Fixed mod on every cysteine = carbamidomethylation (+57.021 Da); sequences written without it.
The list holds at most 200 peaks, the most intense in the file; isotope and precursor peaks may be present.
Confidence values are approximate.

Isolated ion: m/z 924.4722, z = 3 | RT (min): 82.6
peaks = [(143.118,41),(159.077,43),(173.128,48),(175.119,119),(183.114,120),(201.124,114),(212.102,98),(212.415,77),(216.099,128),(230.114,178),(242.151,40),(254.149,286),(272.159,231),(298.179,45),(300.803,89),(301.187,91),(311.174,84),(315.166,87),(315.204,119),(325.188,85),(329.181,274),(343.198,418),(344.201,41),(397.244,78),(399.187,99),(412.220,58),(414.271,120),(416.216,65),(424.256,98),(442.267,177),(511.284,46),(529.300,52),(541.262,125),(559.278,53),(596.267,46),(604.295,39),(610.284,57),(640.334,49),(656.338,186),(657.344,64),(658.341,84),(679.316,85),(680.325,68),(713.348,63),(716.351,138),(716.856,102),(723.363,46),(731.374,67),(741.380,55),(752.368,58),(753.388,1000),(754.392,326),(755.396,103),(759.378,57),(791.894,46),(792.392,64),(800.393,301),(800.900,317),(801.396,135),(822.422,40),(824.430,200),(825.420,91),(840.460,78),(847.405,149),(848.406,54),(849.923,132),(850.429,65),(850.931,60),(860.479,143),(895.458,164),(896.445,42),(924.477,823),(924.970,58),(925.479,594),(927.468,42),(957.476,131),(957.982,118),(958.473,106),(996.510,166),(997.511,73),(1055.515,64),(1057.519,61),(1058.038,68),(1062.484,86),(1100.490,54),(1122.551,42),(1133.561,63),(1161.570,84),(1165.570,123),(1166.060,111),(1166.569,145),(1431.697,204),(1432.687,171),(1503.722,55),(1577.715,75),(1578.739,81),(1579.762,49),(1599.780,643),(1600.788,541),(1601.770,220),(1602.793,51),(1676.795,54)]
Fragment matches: y1 +R 175.119; y5 559.278; y6 +P 656.338; y7 +P 753.388; y8 +A 824.430; y9 +A 895.458; y10 +T 996.510; y11 +H 1133.561; y14 +PSN 1431.697; y14++ 716.351; y16 +PA 1599.780; y16++ 800.393; y17++ +V 849.923; y19++ +SQ 957.476; y21++ +TV 1057.519; y23++ +SE 1165.570; b2 +LS 201.124; b3 +A 272.159; b4 +A 343.198; b5 +V 442.267; b6 +S 529.300; b7 +E 658.341; b8 +T 759.378; y5-H2O 541.262; y16-NH3++ 791.894; b2-H2O 183.114; b3-H2O 254.149; b4-H2O 325.188; b5-H2O 424.256; b6-H2O 511.284; b7-H2O 640.334; b8-H2O 741.380; b9-H2O 840.460; b10-H2O 927.468; b11-H2O 1055.515; a2 173.128; a4 315.204; a5 414.271; internal SA 159.077; internal SAA-H2O 212.102; internal SQ 216.099; internal SAA 230.114; internal AAV 242.151; internal VSQ 315.166; internal SAAV 329.181; internal SQVP 412.220; internal TVSQ 416.216; b4 isotope 344.201; y6 isotope 657.344; y14++ isotope 716.856; y7 isotope 754.392; y7 2nd isotope 755.396; y16-NH3++ isotope 792.392; y16++ isotope 800.900; y16++ 2nd isotope 801.396; y17++ isotope 850.429; y17++ 2nd isotope 850.931; y19++ isotope 957.982; y10 isotope 997.511; y16 isotope 1600.788
Sequence: LSAAVSETVSQVPAPSNHTAAPPPGTER (0.99)
Elemental formula: C118H191N35O42 | Calculated monoisotopic mass: 2770.3886 Da | Error: +2.2 ppm | Share of listed intensity explained: 67% | Cleavages seen: 19 of 27 | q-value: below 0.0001 | Protein's organism: Rattus norvegicus | Residues whose order the peaks leave open: L1-S2, S10-Q11, P13-A14, P15-N17, P24-E27

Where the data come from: Taxon: Rattus norvegicus. Sample conditions: strain: Sprague-Dawley; material: liver; treatment: none (standard diet alone); dose: 0 mg/kg body weight; medium: standard diet; time: 12 weeks. The digestion used trypsin. Instrument: Q Exactive (fragmentation by HCD).